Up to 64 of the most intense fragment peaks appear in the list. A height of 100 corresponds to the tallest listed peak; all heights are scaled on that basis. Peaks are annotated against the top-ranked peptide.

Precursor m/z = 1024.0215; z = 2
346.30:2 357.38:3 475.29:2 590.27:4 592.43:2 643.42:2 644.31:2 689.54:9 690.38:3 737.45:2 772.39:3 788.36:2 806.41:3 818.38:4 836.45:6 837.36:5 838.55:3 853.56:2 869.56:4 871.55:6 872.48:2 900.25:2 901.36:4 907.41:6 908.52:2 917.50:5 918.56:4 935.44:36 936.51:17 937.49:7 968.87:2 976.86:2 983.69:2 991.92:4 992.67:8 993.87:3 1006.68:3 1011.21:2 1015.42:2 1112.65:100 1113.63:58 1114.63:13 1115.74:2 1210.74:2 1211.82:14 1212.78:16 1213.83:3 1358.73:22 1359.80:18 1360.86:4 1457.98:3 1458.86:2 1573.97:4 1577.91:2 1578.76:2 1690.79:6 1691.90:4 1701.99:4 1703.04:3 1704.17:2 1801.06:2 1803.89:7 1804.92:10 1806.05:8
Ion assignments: {"357.38": "y3 +LPK", "1112.65": "y10", "1211.82": "y11 +V", "1358.73": "y12 +M(ox)", "1701.99": "y15 +EDV", "1801.06": "y16 +V", "346.30": "b3 +VM(ox)V", "475.29": "b4 +E", "590.27": "b5 +D", "689.54": "b6 +V", "836.45": "b7 +M(ox)", "935.44": "b8 +V", "1690.79": "b15", "1803.89": "b16 +L", "818.38": "b7-18", "917.50": "b8-18", "907.41": "a8", "690.38": "b6 isotope", "936.51": "b8 isotope", "1113.63": "y10 isotope", "1359.80": "y12 isotope", "1691.90": "b15 isotope", "1703.04": "y15 isotope"}
Candidate: VM(ox)VEDVM(ox)VPDSTEILLPK
P(correct): 99%
Formula: C89H151N19O31S2; Theoretical neutral mass: 2046.0265 Da; Error: +1.0 ppm; Matched intensity: 68%; Bonds covered: 9 of 17

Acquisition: The study covers Bathymodiolus thermophilus and Bathymodiolus azoricus. Recorded for this sample: material: gill tissue. Digest: trypsin. The fragment scans are low resolution (about ±0.5 m/z).